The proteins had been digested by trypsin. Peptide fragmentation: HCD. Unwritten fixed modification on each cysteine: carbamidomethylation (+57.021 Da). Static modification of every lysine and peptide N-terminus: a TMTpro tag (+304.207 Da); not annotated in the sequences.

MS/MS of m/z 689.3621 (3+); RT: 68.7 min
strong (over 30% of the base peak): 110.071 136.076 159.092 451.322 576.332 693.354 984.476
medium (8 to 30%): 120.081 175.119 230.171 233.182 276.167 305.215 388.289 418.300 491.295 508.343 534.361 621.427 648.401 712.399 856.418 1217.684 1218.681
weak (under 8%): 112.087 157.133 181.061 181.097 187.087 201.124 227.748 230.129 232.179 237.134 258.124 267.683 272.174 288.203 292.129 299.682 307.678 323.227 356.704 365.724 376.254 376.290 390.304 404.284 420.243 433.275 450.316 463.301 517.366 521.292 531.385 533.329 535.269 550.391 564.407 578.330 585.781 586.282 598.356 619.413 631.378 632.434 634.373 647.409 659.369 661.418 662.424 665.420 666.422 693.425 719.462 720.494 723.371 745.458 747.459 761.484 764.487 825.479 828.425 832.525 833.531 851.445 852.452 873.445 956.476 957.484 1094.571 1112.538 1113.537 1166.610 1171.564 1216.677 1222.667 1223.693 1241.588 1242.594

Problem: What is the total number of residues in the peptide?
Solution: The peptide has 11 residues.

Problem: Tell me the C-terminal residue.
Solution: The residue is lysine (K).

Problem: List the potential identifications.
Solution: {"WSDYQWAINM(ox)K": 0.99}

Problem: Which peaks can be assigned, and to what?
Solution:
451.322	y1
598.356	y2
299.682	y2²⁺
712.399	y3
356.704	y3²⁺
825.479	y4
491.295	b1
578.330	b2
693.354	b3
856.418	b4
984.476	b5
1241.588	b7
534.361	y2-CH4SO
267.683	y2-CH4SO²⁺
648.401	y3-CH4SO
761.484	y4-CH4SO
832.525	y5-CH4SO
463.301	a1
828.425	a4
956.476	a5
230.129	WA-CO internal
258.124	WA internal
292.129	YQ internal
136.076	imm Y
159.092	imm W
305.215	whole tag
957.484	a5 M+1
1242.594	b7 M+1

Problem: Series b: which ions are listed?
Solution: b1, b2, b3, b4, b5 and b7.

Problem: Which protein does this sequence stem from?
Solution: Mediator of RNA polymerase II transcription subunit 24 (MED24, O75448), residues 18 to 28.